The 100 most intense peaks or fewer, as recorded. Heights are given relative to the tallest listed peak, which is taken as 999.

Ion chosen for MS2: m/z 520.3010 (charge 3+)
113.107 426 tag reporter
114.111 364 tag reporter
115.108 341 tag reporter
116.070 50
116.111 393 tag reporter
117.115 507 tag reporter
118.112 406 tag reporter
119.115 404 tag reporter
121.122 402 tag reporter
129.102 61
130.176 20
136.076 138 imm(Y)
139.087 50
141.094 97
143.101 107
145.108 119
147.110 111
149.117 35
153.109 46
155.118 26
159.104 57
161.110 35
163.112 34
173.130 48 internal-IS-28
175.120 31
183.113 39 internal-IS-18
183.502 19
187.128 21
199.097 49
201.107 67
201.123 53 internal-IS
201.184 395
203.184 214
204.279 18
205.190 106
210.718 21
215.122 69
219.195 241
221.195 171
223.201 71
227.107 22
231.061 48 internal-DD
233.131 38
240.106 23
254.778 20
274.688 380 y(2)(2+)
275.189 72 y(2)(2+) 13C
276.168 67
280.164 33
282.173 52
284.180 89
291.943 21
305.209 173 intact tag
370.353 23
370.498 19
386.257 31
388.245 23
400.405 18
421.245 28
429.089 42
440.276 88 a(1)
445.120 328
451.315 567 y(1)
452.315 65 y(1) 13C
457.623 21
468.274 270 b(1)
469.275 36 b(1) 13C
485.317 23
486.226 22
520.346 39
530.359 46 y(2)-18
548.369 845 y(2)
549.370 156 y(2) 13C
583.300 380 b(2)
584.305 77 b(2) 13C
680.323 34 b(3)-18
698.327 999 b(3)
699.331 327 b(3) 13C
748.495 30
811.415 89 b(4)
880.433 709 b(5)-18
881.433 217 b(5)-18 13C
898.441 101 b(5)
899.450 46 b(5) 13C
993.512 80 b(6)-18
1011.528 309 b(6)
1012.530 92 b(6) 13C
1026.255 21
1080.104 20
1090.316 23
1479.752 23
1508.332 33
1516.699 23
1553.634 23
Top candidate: (+304.21)-YDDISLPK(+304.21) (prob. 99%)
PTMs: an iTRAQ 8-plex tag on the N-terminus and an iTRAQ 8-plex tag on K8; Elemental formula: C57[13C]14H115N15[15N]2O21; Calculated mass: 1557.8864 Da; Error: -3.3 ppm; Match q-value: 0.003; Precursor neutral mass: 1557.881 Da; Order not shown by the fragments: none

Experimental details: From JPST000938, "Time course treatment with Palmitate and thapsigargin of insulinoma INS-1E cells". Organism: Rattus rattus. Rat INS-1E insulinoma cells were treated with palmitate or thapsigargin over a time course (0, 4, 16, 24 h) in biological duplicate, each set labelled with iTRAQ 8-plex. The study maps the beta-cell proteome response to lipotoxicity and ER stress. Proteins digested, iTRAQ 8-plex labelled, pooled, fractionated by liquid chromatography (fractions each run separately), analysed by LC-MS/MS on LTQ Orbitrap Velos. Sample conditions: material: INS-1E insulinoma cells; strain: INS-1E. Digested with trypsin. Peptides were fragmented with HCD and the spectra were recorded on LTQ Orbitrap Velos.